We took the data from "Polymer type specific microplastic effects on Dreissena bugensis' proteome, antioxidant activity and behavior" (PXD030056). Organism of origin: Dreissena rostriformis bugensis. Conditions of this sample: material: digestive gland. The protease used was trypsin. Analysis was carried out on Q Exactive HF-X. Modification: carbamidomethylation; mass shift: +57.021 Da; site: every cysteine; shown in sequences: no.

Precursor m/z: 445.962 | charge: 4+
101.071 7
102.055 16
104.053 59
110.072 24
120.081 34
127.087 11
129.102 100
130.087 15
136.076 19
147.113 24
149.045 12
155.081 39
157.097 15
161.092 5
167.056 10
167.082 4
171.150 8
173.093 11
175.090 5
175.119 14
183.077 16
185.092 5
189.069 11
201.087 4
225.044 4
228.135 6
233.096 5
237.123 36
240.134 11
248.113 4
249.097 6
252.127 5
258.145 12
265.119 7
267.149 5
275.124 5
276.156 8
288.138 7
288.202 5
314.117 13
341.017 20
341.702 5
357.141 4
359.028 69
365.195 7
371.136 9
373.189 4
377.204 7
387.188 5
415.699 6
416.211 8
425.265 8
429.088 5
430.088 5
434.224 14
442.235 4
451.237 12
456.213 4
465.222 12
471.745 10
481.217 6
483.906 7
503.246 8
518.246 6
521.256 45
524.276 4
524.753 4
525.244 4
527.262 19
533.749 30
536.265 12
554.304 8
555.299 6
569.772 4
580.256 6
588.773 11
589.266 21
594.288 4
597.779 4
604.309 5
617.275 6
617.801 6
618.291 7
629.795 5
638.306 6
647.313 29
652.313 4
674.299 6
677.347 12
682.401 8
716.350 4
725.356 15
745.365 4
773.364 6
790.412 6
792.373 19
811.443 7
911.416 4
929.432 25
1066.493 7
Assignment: EAMGVVQHHDGVSGTEK
How sure: 99%
Competing matches: n/a
PTMs: none | Elemental formula: C73H117N23O27S | Bond coverage: 13 of 16 | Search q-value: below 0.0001 | Protein: alpha-mannosidase (DPMN_035724, A0A9D4M9P2) | Location: 730-746 | Observed mass: 1779.819 Da
Fragment ions: 147.113 [y1] | 276.156 [y2] | 377.204 [y3] | 434.224 [y4] | 521.256 [y5] | 677.347 [y7] | 792.373 [y8] | 929.432 [y9] | 465.222 [y9++] | 1066.493 [y10] | 533.749 [y10++] | 597.779 [y11++] | 647.313 [y12++] | 725.356 [y14++] | 483.906 [y14+++] | 201.087 [b2] | 129.102 [y1-H2O] | 130.087 [y1-NH3] | 258.145 [y2-H2O] | 416.211 [y4-H2O] | 503.246 [y5-H2O] | 252.127 [y5-H2O++] | 911.416 [y9-H2O] | 456.213 [y9-H2O++] | 588.773 [y11-H2O++] | 589.266 [y11-NH3++] | 638.306 [y12-H2O++] | 716.350 [y14-H2O++] | 183.077 [b2-H2O] | 314.117 [b3-H2O] | 371.136 [b4-H2O] | 102.055 [a1] | 173.093 [a2] | 157.097 [int(GV)] | 189.069 [int(MG)] | 228.135 [int(VQ)] | 275.124 [int(HH)] | 288.138 [int(MGV)] | 365.195 [int(VQH)] | 101.071 [imm Q] | 104.053 [imm M] | 110.072 [imm H]